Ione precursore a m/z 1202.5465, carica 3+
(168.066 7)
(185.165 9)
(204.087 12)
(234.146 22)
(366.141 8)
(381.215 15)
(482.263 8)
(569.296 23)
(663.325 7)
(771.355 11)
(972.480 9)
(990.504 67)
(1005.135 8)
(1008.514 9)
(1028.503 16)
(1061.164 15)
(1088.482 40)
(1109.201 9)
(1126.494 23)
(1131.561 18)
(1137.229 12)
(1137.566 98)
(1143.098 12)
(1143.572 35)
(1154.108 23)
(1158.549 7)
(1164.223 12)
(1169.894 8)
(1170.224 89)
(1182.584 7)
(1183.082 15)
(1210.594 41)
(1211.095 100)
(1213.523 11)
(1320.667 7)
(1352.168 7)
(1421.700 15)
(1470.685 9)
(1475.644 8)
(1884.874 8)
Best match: no peptide assigned

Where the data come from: Species listed for the study: Saccharomyces cerevisiae and Homo sapiens. Sample conditions: extract: phosphopeptides (Fe(III)-IMAC enrichment). Instrument used: Orbitrap Fusion Lumos.